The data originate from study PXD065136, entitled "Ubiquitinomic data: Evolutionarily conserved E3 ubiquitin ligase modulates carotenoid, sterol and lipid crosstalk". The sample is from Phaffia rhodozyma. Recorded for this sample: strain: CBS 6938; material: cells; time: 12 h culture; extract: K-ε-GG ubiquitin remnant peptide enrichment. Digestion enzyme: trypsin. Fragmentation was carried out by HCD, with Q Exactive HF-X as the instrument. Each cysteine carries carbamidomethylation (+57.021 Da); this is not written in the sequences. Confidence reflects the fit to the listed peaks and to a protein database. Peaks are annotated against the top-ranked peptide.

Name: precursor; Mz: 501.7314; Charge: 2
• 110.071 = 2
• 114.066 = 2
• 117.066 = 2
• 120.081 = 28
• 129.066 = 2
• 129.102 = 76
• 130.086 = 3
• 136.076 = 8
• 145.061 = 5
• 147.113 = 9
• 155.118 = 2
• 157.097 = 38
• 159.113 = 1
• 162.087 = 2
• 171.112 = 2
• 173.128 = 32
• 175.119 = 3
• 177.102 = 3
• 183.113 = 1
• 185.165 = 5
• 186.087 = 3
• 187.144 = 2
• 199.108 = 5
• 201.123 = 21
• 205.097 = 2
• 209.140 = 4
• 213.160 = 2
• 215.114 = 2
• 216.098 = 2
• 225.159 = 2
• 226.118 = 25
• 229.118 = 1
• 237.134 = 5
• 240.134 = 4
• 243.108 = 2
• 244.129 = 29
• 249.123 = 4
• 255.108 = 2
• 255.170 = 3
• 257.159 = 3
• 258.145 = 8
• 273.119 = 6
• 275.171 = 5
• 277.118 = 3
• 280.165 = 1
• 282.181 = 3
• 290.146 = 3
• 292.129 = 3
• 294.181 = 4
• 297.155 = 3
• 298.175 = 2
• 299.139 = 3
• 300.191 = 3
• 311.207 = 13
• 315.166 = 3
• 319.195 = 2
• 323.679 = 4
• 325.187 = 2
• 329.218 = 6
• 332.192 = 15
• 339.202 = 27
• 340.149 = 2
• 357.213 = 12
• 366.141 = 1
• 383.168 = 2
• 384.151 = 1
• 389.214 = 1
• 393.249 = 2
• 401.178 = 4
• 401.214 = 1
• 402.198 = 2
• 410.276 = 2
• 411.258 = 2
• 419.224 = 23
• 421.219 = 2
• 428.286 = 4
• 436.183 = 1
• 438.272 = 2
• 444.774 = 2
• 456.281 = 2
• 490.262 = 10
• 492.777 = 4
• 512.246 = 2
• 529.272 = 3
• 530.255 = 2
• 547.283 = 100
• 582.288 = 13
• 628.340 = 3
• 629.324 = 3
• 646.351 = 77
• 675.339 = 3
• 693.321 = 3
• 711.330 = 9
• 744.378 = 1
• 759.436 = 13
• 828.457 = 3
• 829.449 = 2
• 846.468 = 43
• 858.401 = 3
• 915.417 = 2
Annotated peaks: 147.113 -> y1+ +K, 275.171 -> y2+ +Q, 332.192 -> y3+ +G, 419.224 -> y4+ +S, 582.288 -> y5+ +Y, 711.330 -> y6+ +E, 858.401 -> y7+ +F, 915.417 -> y8+ +G, 145.061 -> b2+ +SG, 292.129 -> b3+ +F, 129.102 -> y1-H2O+, 130.086 -> y1-NH3+, 257.159 -> y2-H2O+, 258.145 -> y2-NH3+, 315.166 -> y3-NH3+, 401.214 -> y4-H2O+, 402.198 -> y4-NH3+, 693.321 -> y6-H2O+, 117.066 -> a2+, 120.081 -> F immonium, 136.076 -> Y immonium
Possible sequences:
1. SGFEYSGQK 99%
Formula: C44H63N11O16
Precursor mass error: +2.8 ppm
Explained intensity: 27%
Backbone bonds with an ion: 8 of 8
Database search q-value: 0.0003
Protein's organism: Phaffia rhodozyma
Measured neutral mass: 1001.448 Da